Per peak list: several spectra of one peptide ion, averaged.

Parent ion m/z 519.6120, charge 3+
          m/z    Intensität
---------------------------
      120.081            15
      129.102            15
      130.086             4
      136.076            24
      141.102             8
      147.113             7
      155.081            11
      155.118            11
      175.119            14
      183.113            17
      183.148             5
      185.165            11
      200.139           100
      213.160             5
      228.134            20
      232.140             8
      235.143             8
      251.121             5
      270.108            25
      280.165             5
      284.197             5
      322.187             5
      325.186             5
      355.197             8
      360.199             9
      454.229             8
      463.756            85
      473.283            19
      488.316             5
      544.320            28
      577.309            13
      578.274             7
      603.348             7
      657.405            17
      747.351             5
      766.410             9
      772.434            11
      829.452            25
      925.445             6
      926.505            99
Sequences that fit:
* M(+15.99)QKNLPGDLAIQGR (confident, 99%)
Chemical formula: C65H113N21O21S | Monoisotopic mass: 1555.8141 Da | Bonds covered: 9 of 13 | Source protein: Fatty acid metabolism regulator protein (fadR, P0A8V6) | Position in protein: 226-239 | Protein's organism: Escherichia coli
Marked peaks: int PG 155.081, y1 175.119, int NL-CO 200.139, int NL 228.134, y2 232.140, int PGD 270.108, int NLP 325.186, y3 360.199, int PGDLA 454.229, y9 2+ 463.756, y4 473.283, y5 544.320, y6 657.405, y7 772.434, y8 829.452, y9 926.505

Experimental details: The biological material was derived from Escherichia coli. Fragmentation technique: HCD.